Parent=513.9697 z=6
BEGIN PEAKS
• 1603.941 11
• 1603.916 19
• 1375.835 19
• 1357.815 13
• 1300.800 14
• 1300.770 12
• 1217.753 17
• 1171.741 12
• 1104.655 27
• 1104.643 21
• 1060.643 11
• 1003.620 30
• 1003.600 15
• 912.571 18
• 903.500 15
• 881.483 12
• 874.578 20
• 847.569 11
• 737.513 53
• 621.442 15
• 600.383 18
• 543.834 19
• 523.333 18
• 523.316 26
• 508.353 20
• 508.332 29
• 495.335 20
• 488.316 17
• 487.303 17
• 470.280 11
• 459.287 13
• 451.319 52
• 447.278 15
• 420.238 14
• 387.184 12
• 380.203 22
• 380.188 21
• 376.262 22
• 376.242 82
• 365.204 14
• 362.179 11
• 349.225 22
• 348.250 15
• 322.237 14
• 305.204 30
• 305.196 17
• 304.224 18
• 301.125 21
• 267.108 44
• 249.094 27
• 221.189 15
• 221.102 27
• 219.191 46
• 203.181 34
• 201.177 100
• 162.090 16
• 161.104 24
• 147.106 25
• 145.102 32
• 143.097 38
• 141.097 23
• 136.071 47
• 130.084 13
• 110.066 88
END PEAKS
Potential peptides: {"(itraq8)-K(itraq8)HETITGIDAIIEHYQLGK(itraq8)": "99%"}
Theoretical neutral mass: 3077.7641 Da; Precursor error: +3.4 ppm; Intensity explained: 20%; Cleavages seen: 9 of 18; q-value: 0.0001; Precursor neutral mass: 3077.775 Da; Residues whose order the peaks leave open: T6-G7, I8-D9, A10-L17
What each peak is:
451.319,y(1)
508.332,y(2)
737.513,b(1)
874.578,b(2)
1003.620,b(3)
1104.655,b(4)
1217.753,b(5)
1375.835,b(7)
1603.916,b(9)
543.834,b(4)-H2O^2+
1300.770,b(6)-H2O
1357.815,b(7)-H2O

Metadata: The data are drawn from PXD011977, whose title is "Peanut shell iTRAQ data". The material is from Arachis hypogaea. Conditions of this sample: run type: fraction series; material: shell; extract: high-pH reversed-phase peptide fraction; itraq channels: mixed treatment conditions. Digestion was done with trypsin. Data acquired on TripleTOF 5600.